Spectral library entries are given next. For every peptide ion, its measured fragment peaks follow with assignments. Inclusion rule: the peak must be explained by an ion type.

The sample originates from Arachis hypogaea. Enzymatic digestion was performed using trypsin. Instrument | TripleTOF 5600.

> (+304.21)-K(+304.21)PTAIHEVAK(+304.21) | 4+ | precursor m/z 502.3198
110.068=100 "imm(H)"
252.135=14 "int(PTA-H2O)"
270.141=8 "int(PTA)"
451.317=91 "y1+"
522.354=30 "y2+"
621.419=11 "y3+"
737.498=38 "b1+"
917.603=18 "b3-H2O+"
935.608=11 "b3+"
1006.631=34 "b4+"
1119.755=15 "b5+"
1385.826=13 "b7+"
Estimated confidence: 99%

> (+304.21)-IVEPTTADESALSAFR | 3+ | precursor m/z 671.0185
175.116=27 "y1+"
322.185=11 "y2+"
390.302=14 "a1+"
393.224=14 "y3+"
418.292=100 "b1+"
480.263=28 "y4+"
517.363=47 "b2+"
593.352=18 "y5+"
646.408=92 "b3+"
664.380=18 "y6+"
751.404=35 "y7+"
826.486=11 "b5-H2O+"
844.509=10 "b5+"
880.445=14 "y8+"
927.553=13 "b6-H2O+"
995.487=19 "y9+"
1066.535=13 "y10+"
Estimated confidence: 99%